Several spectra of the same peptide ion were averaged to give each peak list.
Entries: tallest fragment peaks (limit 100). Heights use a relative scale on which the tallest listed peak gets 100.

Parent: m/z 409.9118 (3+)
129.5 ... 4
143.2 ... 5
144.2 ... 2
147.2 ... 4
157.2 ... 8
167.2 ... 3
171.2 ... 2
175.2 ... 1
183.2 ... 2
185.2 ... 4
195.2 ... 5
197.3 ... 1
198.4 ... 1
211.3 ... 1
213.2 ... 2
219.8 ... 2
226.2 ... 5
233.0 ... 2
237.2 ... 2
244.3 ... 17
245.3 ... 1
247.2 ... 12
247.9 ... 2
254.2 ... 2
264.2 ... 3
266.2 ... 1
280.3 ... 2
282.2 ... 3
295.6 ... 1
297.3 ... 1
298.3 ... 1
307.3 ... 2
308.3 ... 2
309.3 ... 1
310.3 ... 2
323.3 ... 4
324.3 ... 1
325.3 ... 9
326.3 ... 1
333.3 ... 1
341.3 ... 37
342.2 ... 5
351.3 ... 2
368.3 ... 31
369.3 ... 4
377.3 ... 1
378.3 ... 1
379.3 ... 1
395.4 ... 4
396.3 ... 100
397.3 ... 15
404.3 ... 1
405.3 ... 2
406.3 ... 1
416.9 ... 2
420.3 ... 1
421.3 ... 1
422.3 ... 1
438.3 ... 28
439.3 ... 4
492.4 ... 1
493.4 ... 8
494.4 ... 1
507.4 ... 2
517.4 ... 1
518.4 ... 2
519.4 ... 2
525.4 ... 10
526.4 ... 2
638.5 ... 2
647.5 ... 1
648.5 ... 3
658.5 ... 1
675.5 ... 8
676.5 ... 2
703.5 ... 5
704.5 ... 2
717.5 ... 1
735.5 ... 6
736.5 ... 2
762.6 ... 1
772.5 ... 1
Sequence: RPAAPPLSPPPK, 0.99
Monoisotopic mass: 1226.7135 Da; Bonds covered: 10 of 11
Assignments:
b4 396.3
y3 341.3
y7^2+ 368.3
y4 438.3
y2 244.3
b4 isotope 397.3
b5^2+ 247.2
y5 525.4
b3 325.3
b5 493.4
y7 735.5
b7 703.5
y3-H2O 323.3
y1 147.2
y4 isotope 439.3
y4^2+ 219.8
y6 638.5
b2 254.2
y5 isotope 526.4
b7 isotope 704.5
y7 isotope 736.5
b5 isotope 494.4

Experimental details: The sample was obtained from Zea mays. Frag. method: HCD. Fragment masses are of low resolution, good to about 0.5 m/z.